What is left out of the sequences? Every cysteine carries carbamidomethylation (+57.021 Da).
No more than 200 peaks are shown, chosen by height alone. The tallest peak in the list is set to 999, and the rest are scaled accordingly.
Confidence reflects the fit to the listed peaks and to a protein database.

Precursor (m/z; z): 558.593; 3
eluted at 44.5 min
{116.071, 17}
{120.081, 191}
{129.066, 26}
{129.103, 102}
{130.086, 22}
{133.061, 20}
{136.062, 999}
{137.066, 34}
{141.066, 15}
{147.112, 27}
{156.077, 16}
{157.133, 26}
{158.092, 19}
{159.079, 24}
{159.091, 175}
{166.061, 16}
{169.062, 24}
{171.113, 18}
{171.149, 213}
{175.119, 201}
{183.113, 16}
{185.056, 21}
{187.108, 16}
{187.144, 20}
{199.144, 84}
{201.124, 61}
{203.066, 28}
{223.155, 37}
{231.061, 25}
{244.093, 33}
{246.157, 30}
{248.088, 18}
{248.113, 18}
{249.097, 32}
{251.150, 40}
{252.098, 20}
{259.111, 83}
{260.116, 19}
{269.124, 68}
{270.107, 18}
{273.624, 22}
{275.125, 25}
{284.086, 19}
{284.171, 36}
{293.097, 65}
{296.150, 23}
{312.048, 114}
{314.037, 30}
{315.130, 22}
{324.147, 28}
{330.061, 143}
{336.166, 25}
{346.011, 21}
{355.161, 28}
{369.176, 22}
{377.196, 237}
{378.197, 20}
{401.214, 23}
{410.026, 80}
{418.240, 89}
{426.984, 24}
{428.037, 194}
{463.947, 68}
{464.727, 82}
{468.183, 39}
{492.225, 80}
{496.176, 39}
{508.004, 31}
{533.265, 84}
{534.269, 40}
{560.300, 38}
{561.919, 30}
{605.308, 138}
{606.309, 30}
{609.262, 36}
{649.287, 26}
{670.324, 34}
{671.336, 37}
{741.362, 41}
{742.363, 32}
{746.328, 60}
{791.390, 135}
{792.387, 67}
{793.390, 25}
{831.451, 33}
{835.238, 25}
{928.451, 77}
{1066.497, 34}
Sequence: DDQHLHHWLDMAR (99%)
Mods: none | Calculated monoisotopic mass: 1672.7529 Da | Matched intensity: 28% | Bond coverage: 10 of 12 | Taxon: Klebsiella pneumoniae
Fragment assignments:
158.092 y1-NH3
159.091 immonium W
175.119 y1
203.066 a2
231.061 b2
246.157 y2
377.196 y3
378.197 y3 13C
464.727 y7 2+
468.183 a4
492.225 y4
496.176 b4
605.308 y5
606.309 y5 13C
609.262 b5
649.287 b10 2+
746.328 b6
791.390 y6
792.387 y6 13C
793.390 y6 13C2
928.451 y7

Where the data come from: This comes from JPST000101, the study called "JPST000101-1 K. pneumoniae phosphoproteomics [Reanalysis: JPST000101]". Taxonomy: Klebsiella pneumoniae. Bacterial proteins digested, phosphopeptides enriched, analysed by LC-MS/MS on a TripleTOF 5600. Sample conditions: extract: phosphopeptide enrichment. Proteins were proteolysed with trypsin. Recorded on TripleTOF 5600.